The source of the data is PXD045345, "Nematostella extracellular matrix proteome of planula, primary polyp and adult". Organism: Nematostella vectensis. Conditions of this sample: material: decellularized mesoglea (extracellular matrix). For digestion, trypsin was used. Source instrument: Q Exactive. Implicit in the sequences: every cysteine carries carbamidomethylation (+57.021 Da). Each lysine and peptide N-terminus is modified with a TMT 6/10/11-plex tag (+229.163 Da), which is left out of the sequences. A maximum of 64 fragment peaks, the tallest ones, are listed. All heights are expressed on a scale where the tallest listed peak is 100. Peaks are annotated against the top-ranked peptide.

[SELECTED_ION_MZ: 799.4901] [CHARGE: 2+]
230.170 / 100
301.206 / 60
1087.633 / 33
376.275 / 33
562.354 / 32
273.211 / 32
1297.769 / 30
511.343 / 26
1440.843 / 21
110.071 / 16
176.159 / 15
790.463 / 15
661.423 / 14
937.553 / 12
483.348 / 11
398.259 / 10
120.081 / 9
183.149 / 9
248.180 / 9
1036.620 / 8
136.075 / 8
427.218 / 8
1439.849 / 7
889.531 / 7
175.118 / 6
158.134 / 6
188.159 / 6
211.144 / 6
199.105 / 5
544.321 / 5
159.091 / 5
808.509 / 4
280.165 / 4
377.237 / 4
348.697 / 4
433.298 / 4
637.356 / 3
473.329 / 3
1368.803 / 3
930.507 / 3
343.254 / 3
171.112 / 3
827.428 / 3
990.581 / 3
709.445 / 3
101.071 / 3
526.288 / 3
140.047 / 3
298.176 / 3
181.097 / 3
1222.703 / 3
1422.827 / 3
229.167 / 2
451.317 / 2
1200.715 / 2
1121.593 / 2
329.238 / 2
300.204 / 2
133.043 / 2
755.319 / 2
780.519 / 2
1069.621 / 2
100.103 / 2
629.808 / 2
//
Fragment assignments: 376.275 y1; 562.354 y2; 661.423 y3; 790.463 y4; 889.531 y5; 990.581 y6; 1087.633 y7; 544.321 y7++; 1200.715 y8; 1297.769 y9; 301.206 b1; 398.259 b2; 511.343 b3; 709.445 b5; 808.509 b6; 937.553 b7; 1036.620 b8; 1222.703 b9; 1069.621 y7-H2O; 273.211 a1; 483.348 a3; 780.519 a6; 171.112 internal PT-CO; 181.097 internal PT-H2O; 183.149 internal PL-CO; 199.105 internal PT; 211.144 internal PL; 280.165 internal PTV-H2O; 298.176 internal PTV; 427.218 internal PTVE; 526.288 internal PTVEV; 637.356 internal PLPTVE; 159.091 imm(W); 230.170 tag ion
Plausible peptides:
* APLPTVEVWK (99%)
PTMs: only the fixed ones; Calculated mass: 1596.9645 Da; Precursor error: +0.7 ppm; Intensity explained: 76%; Cleavages seen: 9 of 9; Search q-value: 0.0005; Protein's organism: Nematostella vectensis; Precursor neutral mass: 1596.966 Da; Residues the ladder does not order: none